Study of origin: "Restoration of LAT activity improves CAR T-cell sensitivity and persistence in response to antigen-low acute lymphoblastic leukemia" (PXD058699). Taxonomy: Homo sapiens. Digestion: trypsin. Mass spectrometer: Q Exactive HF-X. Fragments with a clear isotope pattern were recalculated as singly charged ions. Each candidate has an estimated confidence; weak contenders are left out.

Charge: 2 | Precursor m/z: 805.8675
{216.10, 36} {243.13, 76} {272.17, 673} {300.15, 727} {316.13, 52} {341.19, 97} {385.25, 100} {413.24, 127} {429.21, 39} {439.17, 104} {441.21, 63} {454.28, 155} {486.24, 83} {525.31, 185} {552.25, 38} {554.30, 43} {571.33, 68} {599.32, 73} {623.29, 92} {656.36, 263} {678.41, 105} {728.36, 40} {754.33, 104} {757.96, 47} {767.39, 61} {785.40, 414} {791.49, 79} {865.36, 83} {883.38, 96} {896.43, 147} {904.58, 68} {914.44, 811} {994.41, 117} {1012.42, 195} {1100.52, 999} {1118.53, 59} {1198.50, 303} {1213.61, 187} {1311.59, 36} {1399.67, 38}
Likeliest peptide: LGELWEEMALS[Phospho]PR
Estimated probability: 99%
Modified residues: phosphorylation on S11 | Monoisotopic mass: 1609.7211 Da | Mass error: -0.4 ppm | Explained intensity: 89% | From protein: G patch domain-containing protein 2-like (GPATCH2L, Q9NWQ4) | Position in protein: 21-33 | Protein's organism: Homo sapiens | Neutral mass: 1609.720 Da | Stretches of unproven order: L1-E3, P12-R13
Labelled peaks: y2 +PR (272.17); y3 +S[Phospho] (439.17); y4 +L (552.25); y5 +A (623.29); y6 +M (754.33); y7 +E (883.38); y8 +E (1012.42); y9 +W (1198.50); y10 +L (1311.59); b3 +LGE (300.15); b4 +L (413.24); b5 +W (599.32); b6 +E (728.36); y3-H3PO4 (341.19); y4-H3PO4 (454.28); y5-H3PO4 (525.31); y6-H3PO4 (656.36); y7-H3PO4 (785.40); y7-H2O (865.36); y8-H3PO4 (914.44); y8-H2O (994.41); y9-H3PO4 (1100.52); y10-H3PO4 (1213.61); y12-H3PO4 (1399.67); a4 (385.25); a5 (571.33); int EL (243.13); int WE (316.13); int GELW (486.24)